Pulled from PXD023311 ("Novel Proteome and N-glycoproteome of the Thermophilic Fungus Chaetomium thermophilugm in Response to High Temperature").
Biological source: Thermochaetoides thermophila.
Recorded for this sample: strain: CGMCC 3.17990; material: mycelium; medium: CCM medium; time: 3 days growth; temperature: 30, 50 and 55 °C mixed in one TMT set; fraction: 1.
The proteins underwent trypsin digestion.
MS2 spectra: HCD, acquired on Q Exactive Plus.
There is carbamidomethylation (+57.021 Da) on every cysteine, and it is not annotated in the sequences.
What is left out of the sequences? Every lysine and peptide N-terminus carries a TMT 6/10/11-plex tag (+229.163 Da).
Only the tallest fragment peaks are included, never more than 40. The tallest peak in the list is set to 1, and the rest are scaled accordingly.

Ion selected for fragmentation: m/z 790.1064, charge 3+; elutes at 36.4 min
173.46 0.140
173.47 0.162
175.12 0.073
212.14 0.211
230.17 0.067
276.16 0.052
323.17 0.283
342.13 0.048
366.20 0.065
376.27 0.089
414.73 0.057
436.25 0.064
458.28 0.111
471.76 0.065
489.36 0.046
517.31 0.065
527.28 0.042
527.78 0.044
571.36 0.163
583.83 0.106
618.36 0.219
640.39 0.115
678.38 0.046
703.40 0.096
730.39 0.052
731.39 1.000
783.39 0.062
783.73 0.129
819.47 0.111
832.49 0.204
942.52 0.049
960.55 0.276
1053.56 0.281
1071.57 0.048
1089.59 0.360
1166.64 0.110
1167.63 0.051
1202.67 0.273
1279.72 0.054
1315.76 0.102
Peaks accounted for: y1 = 175.12 | tag ion = 230.17 | y2 = 276.16 | internal-PPQ = 323.17 | internal-PPQI = 436.25 | b2 = 458.28 | y4 = 517.31 | b3 = 571.36 | y5 = 618.36 | internal-PPQILE = 678.38 | a4 = 703.40 | b4 = 731.39 | y14++ = 819.47 | y7 = 832.49 | y8 = 960.55 | b7 = 1053.56 | y9-H2O = 1071.57 | y9 = 1089.59 | b8 = 1166.64 | y10 = 1202.67 | b9 = 1279.72 | y11 = 1315.76
Peptide: IDICPPQILEQTITQITR, secure, 99%
Mods: only the fixed ones
Formula: C101[13C]4H179N26[15N]O32S
Precursor error: -2.6 ppm
Share of listed intensity explained: 73%
Bond coverage: 12 of 17
Protein match: GTP-binding protein 1-like protein (CTHT_0071710, G0SFQ3)
Location: 334-351
Neutral mass: 2367.297 Da